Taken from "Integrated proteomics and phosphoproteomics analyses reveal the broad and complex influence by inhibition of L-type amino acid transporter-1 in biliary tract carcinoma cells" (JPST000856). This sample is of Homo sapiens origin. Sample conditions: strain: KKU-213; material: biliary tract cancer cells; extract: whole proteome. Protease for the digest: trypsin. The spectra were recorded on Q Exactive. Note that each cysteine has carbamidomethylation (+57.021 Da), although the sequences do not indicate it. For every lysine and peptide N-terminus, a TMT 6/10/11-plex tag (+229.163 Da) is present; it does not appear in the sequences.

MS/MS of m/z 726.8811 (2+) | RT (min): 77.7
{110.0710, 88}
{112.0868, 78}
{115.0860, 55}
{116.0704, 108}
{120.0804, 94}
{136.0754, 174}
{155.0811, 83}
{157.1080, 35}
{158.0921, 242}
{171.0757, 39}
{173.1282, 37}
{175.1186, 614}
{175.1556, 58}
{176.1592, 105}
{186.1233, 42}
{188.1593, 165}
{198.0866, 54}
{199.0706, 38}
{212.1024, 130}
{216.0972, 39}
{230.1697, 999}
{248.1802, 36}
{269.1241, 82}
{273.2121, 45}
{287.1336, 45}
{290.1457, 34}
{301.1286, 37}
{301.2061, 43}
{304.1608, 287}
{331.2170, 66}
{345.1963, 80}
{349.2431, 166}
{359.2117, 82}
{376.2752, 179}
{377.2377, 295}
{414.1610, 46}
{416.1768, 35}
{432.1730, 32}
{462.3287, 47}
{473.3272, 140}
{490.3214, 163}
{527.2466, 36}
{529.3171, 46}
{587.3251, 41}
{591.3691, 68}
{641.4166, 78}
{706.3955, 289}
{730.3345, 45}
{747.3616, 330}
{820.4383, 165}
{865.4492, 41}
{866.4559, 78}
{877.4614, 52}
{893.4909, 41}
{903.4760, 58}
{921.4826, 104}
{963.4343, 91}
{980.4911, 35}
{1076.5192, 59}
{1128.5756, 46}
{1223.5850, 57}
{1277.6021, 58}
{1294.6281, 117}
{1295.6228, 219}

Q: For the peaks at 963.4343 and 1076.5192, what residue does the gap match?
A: The difference is 113.0849, which corresponds to leucine or isoleucine (L/I), residue mass 113.0841.

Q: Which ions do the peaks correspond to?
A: {"230.1697": "intact tag", "175.1186": "y1", "747.3616": "y6", "377.2377": "b1", "706.3955": "b4", "304.1608": "y2", "158.0921": "y1-NH3", "349.2431": "a1", "820.4383": "b5", "490.3214": "b2", "921.4826": "b6", "120.0804": "F immonium", "963.4343": "y8", "112.0868": "R-NH3 immonium", "591.3691": "b3", "1076.5192": "y9", "903.4760": "b6-H2O", "198.0866": "int(NT-H2O)", "462.3287": "a2", "287.1336": "y2-NH3", "730.3345": "y6-NH3", "893.4909": "a6", "216.0972": "int(NT)", "157.1080": "y1-H2O", "416.1768": "y3-NH3", "432.1730": "int(TDNT)"}

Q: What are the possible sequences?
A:
1) FITDNTVEER [99%]

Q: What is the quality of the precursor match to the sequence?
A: The m/z calculates to 726.8802, so the error is +1.2 ppm.